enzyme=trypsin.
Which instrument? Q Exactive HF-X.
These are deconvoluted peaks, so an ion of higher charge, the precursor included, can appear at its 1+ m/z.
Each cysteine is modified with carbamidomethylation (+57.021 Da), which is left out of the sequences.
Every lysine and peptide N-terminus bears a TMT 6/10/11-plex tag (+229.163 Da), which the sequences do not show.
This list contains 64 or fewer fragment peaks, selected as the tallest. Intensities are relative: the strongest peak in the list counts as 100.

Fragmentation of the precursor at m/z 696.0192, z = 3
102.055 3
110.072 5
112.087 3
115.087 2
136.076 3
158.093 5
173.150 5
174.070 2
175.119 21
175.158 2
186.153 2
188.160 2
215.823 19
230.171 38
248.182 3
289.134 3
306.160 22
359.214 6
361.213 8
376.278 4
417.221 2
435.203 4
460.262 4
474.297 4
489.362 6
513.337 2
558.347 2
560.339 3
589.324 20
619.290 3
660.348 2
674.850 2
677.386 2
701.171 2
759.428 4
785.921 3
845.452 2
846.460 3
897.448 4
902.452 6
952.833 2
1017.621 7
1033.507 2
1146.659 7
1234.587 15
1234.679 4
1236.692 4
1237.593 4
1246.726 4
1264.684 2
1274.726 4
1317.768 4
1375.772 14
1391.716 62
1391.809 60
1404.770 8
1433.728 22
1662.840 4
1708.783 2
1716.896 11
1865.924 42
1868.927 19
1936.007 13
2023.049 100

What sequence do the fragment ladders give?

Precursor m/z 696.0192 at 3+ works out to 2085.036 Da neutral mass.

The y series goes from the C-terminus, and its starting value is water plus a proton (19.018):
y1 175.119: +156.101 = R
y2 306.160: +131.041 = M
y3 435.203: +129.043 = E
MH+ minus the last y ion: 1650.84 = residues not identified by this step

b ions in order from the N-terminus, measured from a proton (1.007):
b1 361.213: +360.206 = M with the terminal +229.16
b2 474.297: +113.084 = L/I
b3 589.324: +115.027 = D
b5 1017.621: +428.297 = a gap that could be A + K(+229.16)
b6 1146.659: +129.038 = E
b7 1274.726: +128.067 = Q

From b 1274.726, y 435.203 and the neutral mass: 377.12 = residues not identified by this step

What the steps support is MLD[428.297 Da]EQ[377.12 Da]EMR; they leave the rest open. Each L may be isoleucine.

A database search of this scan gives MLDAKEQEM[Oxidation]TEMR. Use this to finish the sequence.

Gap 428.297 -> AK[TMT6plex] (428.295)
Gap 377.12 -> EM[Oxidation]T (377.126)
Peptide mass: 2085.031 Da (calculated).

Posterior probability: 0.99
Marked peaks: intact tag (230.171), y2 (306.160), y10-CH4SO (1433.728), y1 (175.119), b3 (589.324), b11-CH4SO (1716.896), b1 (361.213), b5 (1017.621), b6 (1146.659), y1-NH3 (158.093), b7 (1274.726), a7 (1246.726), b2 (474.297), y3 (435.203), immonium R-NH3 (112.087), y5-CH4SO (619.290), y2-NH3 (289.134), immonium E (102.055)